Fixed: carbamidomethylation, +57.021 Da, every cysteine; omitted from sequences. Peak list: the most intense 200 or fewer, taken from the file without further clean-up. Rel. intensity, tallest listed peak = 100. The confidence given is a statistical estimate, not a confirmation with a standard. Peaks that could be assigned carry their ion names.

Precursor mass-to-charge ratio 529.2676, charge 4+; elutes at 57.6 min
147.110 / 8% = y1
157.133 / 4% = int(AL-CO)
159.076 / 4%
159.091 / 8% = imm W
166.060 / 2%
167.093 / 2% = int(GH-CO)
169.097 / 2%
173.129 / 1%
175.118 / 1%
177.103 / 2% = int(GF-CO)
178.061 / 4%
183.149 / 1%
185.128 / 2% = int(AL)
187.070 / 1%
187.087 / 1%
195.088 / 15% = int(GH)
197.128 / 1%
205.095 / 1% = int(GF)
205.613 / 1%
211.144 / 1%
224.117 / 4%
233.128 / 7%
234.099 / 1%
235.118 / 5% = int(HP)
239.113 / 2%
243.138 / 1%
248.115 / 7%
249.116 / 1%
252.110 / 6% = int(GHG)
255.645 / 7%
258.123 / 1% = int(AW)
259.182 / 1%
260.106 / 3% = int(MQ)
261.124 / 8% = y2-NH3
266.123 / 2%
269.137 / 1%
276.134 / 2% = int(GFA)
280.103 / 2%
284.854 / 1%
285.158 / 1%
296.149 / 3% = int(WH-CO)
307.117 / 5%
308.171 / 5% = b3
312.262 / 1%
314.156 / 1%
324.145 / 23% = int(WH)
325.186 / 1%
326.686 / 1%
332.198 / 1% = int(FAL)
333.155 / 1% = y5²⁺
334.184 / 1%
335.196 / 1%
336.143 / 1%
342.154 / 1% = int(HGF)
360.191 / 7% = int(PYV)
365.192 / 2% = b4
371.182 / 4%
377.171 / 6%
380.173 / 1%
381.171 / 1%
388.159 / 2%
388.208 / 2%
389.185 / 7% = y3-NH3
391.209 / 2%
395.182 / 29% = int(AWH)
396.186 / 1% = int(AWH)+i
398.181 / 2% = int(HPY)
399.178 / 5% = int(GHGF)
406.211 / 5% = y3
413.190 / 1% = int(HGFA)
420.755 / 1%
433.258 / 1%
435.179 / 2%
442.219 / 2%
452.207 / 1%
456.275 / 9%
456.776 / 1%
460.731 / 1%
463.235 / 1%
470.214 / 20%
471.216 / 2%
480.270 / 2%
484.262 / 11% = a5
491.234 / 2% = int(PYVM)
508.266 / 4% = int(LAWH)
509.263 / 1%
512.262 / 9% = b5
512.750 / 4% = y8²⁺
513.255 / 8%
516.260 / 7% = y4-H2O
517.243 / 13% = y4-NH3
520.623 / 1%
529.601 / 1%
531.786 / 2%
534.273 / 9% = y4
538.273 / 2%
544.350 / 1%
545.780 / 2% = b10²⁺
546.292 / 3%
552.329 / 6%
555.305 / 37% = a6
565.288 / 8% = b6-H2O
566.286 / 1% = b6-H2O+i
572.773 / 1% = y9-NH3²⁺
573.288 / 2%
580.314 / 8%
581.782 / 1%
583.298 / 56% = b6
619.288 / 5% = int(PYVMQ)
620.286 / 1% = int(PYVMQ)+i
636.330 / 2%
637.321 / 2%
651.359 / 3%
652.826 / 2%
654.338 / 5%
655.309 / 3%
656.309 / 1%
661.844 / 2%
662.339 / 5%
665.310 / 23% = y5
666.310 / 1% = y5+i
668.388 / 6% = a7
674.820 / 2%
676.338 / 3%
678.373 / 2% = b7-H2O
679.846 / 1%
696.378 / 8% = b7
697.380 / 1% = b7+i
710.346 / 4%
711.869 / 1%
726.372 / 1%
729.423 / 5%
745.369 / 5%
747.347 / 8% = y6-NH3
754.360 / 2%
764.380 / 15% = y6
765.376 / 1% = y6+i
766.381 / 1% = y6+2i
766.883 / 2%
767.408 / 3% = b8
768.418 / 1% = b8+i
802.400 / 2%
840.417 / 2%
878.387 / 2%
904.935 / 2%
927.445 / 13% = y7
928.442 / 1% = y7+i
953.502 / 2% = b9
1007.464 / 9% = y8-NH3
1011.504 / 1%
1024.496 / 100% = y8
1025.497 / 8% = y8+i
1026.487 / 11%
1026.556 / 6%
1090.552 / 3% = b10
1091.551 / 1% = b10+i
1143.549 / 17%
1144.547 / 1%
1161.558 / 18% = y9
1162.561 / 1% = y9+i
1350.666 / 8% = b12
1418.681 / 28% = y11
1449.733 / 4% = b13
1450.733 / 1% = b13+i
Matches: {"IGHGFALAWHPYVMQQMK": 0.99}
Modified residues: none
Calculated mass: 2113.0390 Da
Precursor error: +1.1 ppm
Bond coverage: 14 of 17
Taxon: Sordaria macrospora

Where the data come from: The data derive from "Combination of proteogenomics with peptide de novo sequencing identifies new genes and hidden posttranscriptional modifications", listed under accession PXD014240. The analysed material came from Sordaria macrospora. Conditions of this sample: strain: R19027 (wild type); genotype: wild type; genome: PRJNA391581; material: mycelium; time: 7 days; medium: BMM liquid medium; method: trypsin digestion, pH 8. The digestion used trypsin.